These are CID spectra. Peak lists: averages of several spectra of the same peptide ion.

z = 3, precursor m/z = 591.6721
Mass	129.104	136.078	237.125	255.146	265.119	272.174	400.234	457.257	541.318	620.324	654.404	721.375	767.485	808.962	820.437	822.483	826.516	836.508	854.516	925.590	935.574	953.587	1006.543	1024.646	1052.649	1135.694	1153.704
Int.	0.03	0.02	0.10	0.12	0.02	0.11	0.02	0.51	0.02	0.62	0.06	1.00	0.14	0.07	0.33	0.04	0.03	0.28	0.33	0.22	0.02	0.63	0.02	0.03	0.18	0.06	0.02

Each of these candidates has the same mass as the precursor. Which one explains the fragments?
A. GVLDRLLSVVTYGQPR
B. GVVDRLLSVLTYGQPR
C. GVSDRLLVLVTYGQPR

Answer: A
How many b and y ions match? 15 for A, 8 for B and 10 for C.

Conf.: very strong
Peak annotations: 129.10 = a2 | 136.08 = immonium Y | 237.13 = int(TY-CO) | 255.15 = y2-NH3 | 265.12 = int(TY) | 272.17 = y2 | 400.23 = y3 | 457.26 = y4 | 541.32 = b5 | 620.32 = y5 | 654.40 = b6 | 721.38 = y6 | 767.49 = b7 | 808.96 = y14++ | 820.44 = y7 | 826.52 = a8 | 836.51 = b8-H2O | 854.52 = b8 | 925.59 = a9 | 935.57 = b9-H2O | 953.59 = b9 | 1006.54 = y9 | 1052.65 = b10 | 1135.69 = b11-H2O | 1153.70 = b11